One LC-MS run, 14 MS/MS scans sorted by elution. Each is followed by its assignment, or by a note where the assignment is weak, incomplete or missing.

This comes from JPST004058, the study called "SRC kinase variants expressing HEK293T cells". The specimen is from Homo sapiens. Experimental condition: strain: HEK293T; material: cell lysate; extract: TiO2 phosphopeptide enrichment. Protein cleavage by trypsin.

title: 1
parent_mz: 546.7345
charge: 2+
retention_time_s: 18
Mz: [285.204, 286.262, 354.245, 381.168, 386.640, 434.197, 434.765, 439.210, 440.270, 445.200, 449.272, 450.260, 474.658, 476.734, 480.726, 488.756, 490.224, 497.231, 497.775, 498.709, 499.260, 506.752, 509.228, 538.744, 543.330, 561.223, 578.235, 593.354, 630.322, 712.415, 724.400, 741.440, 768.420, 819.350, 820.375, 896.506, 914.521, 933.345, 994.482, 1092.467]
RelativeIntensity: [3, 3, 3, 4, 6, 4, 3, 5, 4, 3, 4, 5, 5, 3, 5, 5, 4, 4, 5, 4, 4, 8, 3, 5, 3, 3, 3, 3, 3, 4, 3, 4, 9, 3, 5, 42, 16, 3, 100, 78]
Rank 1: KRS[Phospho]GS[Phospho]LER (confidence 90%)
Cleavages seen: 2 of 7
Observed mass: 1091.454 Da
Order not fixed by the main ion series: K1-R2, S3-G4, S5-R8
Annotation: b2 at 285.204 | b6-NH3++ at 386.640 | b3-H2O at 434.197 | b4 at 509.228 | b5-H3PO4 at 578.235 | b7-H3PO4 at 820.375 | precursor at 1092.467

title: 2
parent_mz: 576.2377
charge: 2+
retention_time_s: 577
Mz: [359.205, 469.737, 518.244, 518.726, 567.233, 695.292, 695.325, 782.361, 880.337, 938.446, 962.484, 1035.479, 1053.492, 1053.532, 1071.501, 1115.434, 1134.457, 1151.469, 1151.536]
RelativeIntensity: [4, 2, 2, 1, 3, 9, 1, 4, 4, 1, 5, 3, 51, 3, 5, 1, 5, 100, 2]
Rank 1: DRPPC[Carbamidomethyl]S[Phospho]PSR (confidence 90%)
Cleavages seen: 3 of 8
Observed mass: 1150.461 Da
Order not fixed by the main ion series: P3-S6, P7-R9
Annotation: y3 at 359.205 | y8-H3PO4++ at 469.737 | y8++ at 518.726 | precursor-H2O++ at 567.233 | b6-H3PO4 at 695.292 | y7-H3PO4 at 782.361 | y7 at 880.337 | y8-H3PO4 at 938.446 | precursor at 1151.469

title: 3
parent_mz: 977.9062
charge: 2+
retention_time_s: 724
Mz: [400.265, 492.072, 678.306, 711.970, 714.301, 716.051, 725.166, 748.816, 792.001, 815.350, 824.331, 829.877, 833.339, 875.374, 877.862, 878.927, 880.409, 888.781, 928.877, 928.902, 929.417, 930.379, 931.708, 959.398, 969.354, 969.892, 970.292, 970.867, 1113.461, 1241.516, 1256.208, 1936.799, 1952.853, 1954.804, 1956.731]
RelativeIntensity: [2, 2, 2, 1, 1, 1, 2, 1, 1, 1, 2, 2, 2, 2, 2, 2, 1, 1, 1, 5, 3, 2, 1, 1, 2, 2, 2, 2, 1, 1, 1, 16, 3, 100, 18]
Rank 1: EAEEGPTGASESQDS[Phospho]PRK (confidence 65%); alternatively EAEEGPTGASES[Phospho]QDSPRK (confidence 15%); alternatively EAEEGPTGAS[Phospho]ESQDSPRK (confidence 10%)
Localization is not certain.
Observed mass: 1953.798 Da
Annotation, taking the likeliest candidate: y3 at 400.265 | b7 at 714.301 | y14++ at 748.816 | b9-H2O at 824.331 | y16++ at 877.862 | precursor-H3PO4++ at 928.902 | y9 at 1113.461 | y11 at 1241.516 | precursor at 1954.804

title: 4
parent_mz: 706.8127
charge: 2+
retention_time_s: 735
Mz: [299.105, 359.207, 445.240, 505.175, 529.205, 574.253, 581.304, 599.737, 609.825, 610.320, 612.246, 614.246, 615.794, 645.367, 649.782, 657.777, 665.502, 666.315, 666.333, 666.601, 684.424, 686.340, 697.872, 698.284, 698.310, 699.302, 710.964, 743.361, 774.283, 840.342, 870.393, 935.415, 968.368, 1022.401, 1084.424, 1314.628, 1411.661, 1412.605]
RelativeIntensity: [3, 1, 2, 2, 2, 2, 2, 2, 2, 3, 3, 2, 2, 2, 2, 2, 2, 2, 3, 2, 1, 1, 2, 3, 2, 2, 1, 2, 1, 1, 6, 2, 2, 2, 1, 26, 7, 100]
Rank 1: RESEALDS[Phospho]PNSK (confidence 90%)
Cleavages seen: 4 of 11
Observed mass: 1411.611 Da
Order not fixed by the main ion series: R1-A5, P9-K12
Annotation: y4 at 445.240 | y5 at 612.246 | b6 at 686.340 | precursor-NH3++ at 698.284 | y7 at 840.342 | b8-H3PO4 at 870.393 | b8 at 968.368 | y9-H2O at 1022.401 | precursor at 1412.605

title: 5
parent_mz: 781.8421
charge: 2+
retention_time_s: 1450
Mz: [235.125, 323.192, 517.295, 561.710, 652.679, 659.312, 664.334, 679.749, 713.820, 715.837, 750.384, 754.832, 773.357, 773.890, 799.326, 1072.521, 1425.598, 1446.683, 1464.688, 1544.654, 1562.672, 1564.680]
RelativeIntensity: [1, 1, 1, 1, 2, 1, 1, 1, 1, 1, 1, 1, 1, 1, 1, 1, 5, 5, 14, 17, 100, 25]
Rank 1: HPASDS[Phospho]EIEELQK (confidence 50%); alternatively HPAS[Phospho]DSEIEELQK (confidence 40%)
Localization is not certain.
Observed mass: 1561.670 Da
Annotation, taking the likeliest candidate: y4 at 517.295 | y12-H3PO4++ at 664.334 | y9-H3PO4 at 1072.521 | y12 at 1425.598 | precursor at 1562.672

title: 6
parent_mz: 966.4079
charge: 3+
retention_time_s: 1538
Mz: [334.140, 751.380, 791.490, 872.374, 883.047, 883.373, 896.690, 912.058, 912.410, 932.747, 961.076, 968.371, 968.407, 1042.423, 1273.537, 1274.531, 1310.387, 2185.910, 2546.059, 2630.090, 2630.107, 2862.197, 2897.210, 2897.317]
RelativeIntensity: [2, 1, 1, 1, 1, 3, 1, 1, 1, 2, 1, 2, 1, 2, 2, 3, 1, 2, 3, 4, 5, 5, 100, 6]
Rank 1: YSTPTYTGGQSESHVQSAS[Phospho]EDTVTER (confidence 15%); alternatively YSTPTYTGGQSESHVQS[Phospho]ASEDTVTER (confidence 10%); alternatively YSTPTYTGGQSESHVQSASEDT[Phospho]VTER (confidence 10%); alternatively YSTPTYTGGQSESHVQSASEDTVT[Phospho]ER (confidence 10%)
Localization is not certain.
Observed mass: 2896.202 Da
Annotation, taking the likeliest candidate: b3-H2O at 334.140 | y24+++ at 883.047 | y25+++ at 912.058 | y19++ at 1042.423 | y23++ at 1273.537 | y23 at 2546.059 | y24-NH3 at 2630.090 | precursor at 2897.210

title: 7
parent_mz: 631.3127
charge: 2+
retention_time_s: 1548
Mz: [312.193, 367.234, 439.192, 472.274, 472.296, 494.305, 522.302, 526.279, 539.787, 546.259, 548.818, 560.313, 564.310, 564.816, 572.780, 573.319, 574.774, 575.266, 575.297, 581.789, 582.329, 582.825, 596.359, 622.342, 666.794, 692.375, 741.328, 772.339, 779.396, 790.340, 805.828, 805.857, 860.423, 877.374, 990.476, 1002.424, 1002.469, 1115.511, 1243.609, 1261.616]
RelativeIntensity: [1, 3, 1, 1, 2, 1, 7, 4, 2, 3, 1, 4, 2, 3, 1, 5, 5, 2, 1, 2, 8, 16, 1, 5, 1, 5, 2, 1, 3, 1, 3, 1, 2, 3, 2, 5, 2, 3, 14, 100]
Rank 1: IGTLHTS[Phospho]PDLK (confidence 80%); alternatively IGTLHT[Phospho]SPDLK (confidence 20%)
Localization is not certain.
Observed mass: 1260.611 Da
Annotation, taking the likeliest candidate: b4-H2O at 367.234 | y7++ at 439.192 | y4 at 472.274 | a5 at 494.305 | b5 at 522.302 | y9++ at 546.259 | y10++ at 574.774 | precursor-H3PO4++ at 582.329 | b7-H3PO4 at 692.375 | b7-H2O at 772.339 | y7-H3PO4 at 779.396 | b7 at 790.340 | y7 at 877.374 | y8 at 990.476 | b9 at 1002.424 | b10 at 1115.511 | precursor at 1261.616

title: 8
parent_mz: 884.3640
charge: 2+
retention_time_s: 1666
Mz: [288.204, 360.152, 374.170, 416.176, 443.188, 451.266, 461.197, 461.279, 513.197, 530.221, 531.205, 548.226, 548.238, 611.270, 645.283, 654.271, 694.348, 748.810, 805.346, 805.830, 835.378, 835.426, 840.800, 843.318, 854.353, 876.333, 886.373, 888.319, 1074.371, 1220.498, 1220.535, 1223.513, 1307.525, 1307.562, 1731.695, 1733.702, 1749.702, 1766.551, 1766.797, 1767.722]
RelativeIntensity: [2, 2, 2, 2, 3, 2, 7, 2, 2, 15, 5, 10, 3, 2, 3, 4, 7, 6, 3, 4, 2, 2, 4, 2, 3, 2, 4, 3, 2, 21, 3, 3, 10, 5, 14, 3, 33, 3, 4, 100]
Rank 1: GTNTSSPY[Phospho]DAGADYLR (confidence 99%)
Cleavages seen: 9 of 15
Observed mass: 1766.713 Da
Order not fixed by the main ion series: G1-T2, N3-T4, D9-A10, G11-D13, L15-R16
Annotation: y2 at 288.204 | b4 at 374.170 | b5-H2O at 443.188 | y3 at 451.266 | b5 at 461.197 | b6-H2O at 530.221 | b6-NH3 at 531.205 | b6 at 548.226 | b7 at 645.283 | y11++ at 654.271 | y6 at 694.348 | y14++ at 805.346 | precursor-H3PO4++ at 835.378 | b8 at 888.319 | b10 at 1074.371 | y10 at 1220.498 | y11 at 1307.525 | precursor at 1767.722

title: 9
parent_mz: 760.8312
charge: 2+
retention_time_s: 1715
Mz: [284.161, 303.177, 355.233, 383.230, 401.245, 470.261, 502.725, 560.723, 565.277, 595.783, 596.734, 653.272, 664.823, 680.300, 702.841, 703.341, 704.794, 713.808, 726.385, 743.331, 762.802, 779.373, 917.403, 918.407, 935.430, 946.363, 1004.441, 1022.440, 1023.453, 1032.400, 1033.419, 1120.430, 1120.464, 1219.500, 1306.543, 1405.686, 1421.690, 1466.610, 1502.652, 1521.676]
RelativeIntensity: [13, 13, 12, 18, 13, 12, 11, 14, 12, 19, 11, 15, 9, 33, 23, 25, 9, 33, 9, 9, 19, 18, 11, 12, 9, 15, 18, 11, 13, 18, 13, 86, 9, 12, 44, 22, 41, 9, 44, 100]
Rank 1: LTSVSSS[Phospho]VDFDQR (confidence 85%); alternatively LTSVSS[Phospho]SVDFDQR (confidence 15%)
Localization is not certain.
Cleavages seen: 9 of 12
Observed mass: 1519.648 Da
Order not fixed by the main ion series: L1-T2, F10-D11, Q12-R13
Annotation, taking the likeliest candidate: b3-H2O at 284.161 | y2 at 303.177 | b4-H2O at 383.230 | b4 at 401.245 | b5-H2O at 470.261 | y9++ at 560.723 | y4 at 565.277 | y5 at 680.300 | y6 at 779.373 | y8-H3PO4 at 935.430 | y7 at 946.363 | y9-H3PO4 at 1022.440 | y8 at 1033.419 | y9 at 1120.430 | y10 at 1219.500 | y11 at 1306.543

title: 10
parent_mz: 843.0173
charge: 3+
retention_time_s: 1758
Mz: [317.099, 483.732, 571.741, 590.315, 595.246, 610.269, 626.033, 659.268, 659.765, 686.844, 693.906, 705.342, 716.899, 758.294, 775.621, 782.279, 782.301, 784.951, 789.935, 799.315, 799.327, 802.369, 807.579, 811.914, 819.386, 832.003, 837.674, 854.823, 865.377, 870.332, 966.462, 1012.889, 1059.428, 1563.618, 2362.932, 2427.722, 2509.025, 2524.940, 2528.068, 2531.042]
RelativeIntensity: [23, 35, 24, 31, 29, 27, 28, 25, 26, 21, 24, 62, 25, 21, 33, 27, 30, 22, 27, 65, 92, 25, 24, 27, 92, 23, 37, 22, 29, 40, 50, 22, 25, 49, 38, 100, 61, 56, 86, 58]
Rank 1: KLSSSS[Phospho]EPYEEDEFNDDQSIK (confidence 30%); alternatively KLSSS[Phospho]SEPYEEDEFNDDQSIK (confidence 20%); alternatively KLSS[Phospho]SSEPYEEDEFNDDQSIK (confidence 20%); alternatively KLS[Phospho]SSSEPYEEDEFNDDQSIK (confidence 15%)
Localization is not certain.
Observed mass: 2526.030 Da
Annotation, taking the likeliest candidate: y8++ at 483.732 | y5 at 590.315 | b11++ at 659.268 | b11++ iso1 at 659.765 | y6 at 705.342 | b7-NH3 at 782.301 | b7 at 799.327 | y7-NH3 at 802.369 | y7 at 819.386 | y8 at 966.462 | y16++ at 1012.889 | b20-H2O at 2362.932

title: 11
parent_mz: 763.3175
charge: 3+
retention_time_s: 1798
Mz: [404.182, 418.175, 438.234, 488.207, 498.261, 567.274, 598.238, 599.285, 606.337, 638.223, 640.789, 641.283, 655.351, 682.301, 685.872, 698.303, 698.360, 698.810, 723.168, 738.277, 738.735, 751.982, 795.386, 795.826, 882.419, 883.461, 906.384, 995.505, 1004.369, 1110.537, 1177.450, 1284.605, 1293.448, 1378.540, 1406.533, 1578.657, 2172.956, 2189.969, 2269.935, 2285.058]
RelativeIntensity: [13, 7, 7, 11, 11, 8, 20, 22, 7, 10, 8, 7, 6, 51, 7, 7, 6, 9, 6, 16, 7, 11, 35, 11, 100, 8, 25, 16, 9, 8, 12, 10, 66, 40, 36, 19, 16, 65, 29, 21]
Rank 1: RTGS[Phospho]NIS[Phospho]GASSDISLDEQYK (confidence 55%); alternatively RT[Phospho]GSNIS[Phospho]GASSDISLDEQYK (confidence 25%); alternatively RT[Phospho]GS[Phospho]NISGASSDISLDEQYK (confidence 15%)
Localization is not certain.
Observed mass: 2286.931 Da
Annotation, taking the likeliest candidate: b8-H3PO4++ at 418.175 | y3 at 438.234 | y8++ at 498.261 | y4 at 567.274 | b12-H3PO4++ at 598.238 | y10++ at 599.285 | b12-H2O++ at 638.223 | y5 at 682.301 | b14-H3PO4++ at 698.303 | b14-H3PO4++ iso1 at 698.810 | b14-H2O++ at 738.277 | y6 at 795.386 | y7 at 882.419 | b9-H3PO4 at 906.384 | y8 at 995.505 | b9 at 1004.369 | y9 at 1110.537 | y11 at 1284.605 | b12 at 1293.448 | a13 at 1378.540 | b13 at 1406.533

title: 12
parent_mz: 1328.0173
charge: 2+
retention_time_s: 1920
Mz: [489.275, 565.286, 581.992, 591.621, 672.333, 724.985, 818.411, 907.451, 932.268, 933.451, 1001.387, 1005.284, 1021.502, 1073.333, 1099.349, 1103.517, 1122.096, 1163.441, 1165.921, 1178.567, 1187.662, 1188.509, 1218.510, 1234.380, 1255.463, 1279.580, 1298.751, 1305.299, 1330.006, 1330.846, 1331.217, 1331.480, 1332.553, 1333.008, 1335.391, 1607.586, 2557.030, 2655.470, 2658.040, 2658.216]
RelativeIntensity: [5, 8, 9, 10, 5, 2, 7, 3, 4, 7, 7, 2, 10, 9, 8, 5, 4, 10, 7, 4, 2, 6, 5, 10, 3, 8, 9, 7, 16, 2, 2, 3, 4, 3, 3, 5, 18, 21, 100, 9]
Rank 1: FLESAAADFS[Phospho]DEDEDDDVDGREK (confidence 35%); alternatively FLES[Phospho]AAADFSDEDEDDDVDGREK (confidence 20%)
Localization is not certain.
Observed mass: 2654.020 Da
Annotation, taking the likeliest candidate: y4 at 489.275 | b7-H2O at 672.333 | y7 at 818.411 | b14 at 1607.586

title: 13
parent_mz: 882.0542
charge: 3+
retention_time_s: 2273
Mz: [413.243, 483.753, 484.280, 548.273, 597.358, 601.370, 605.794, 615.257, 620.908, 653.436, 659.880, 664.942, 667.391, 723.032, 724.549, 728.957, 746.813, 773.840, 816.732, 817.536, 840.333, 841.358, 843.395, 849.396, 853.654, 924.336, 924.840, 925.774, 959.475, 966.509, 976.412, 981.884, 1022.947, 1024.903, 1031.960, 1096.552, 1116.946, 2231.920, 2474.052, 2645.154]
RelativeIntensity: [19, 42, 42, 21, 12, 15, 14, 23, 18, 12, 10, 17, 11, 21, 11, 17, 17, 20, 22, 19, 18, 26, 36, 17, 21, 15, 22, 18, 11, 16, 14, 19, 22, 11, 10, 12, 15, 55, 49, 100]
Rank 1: VAELALSLS[Phospho]STS[Phospho]DDEPPSSVSHGAK (confidence 25%); alternatively VAELALSLSS[Phospho]TS[Phospho]DDEPPSSVSHGAK (confidence 15%); alternatively VAELALSLS[Phospho]S[Phospho]TSDDEPPSSVSHGAK (confidence 10%); alternatively VAELALSLSST[Phospho]S[Phospho]DDEPPSSVSHGAK (confidence 10%)
Localization is not certain.
Observed mass: 2643.141 Da
Annotation, taking the likeliest candidate: b4 at 413.243 | y10++ at 483.753 | b5 at 484.280 | y11++ at 548.273 | b6 at 597.358 | y12++ at 605.794 | y14++ at 746.813 | precursor-H3PO4+++ at 849.396 | y17++ at 924.336 | y17++ iso1 at 924.840 | y10 at 966.509 | y20-H3PO4++ at 1031.960 | y21 at 2231.920 | y23 at 2474.052

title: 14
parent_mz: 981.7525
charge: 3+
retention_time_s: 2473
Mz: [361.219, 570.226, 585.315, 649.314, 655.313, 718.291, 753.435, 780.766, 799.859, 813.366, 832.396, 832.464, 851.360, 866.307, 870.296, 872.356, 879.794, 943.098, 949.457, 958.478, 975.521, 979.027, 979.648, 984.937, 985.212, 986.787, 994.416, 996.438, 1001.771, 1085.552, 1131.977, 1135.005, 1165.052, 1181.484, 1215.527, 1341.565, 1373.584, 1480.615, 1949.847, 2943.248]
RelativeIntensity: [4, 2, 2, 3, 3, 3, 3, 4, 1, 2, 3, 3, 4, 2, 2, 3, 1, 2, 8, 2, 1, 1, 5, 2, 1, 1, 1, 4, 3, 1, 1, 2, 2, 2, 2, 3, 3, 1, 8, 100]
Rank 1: AEETSS[Phospho]PVIGELWS[Phospho]PDQTAEASHVSR (confidence 35%); alternatively AEETS[Phospho]SPVIGELWS[Phospho]PDQTAEASHVSR (confidence 15%); alternatively AEET[Phospho]SSPVIGELWS[Phospho]PDQTAEASHVSR (confidence 10%)
Localization is not certain.
Observed mass: 2942.236 Da
Annotation, taking the likeliest candidate: y3 at 361.219 | y5 at 585.315 | y12++ at 649.314 | b9 at 994.416 | y10 at 1085.552 | b24++ at 1341.565 | y17 at 1949.847 | precursor at 2943.248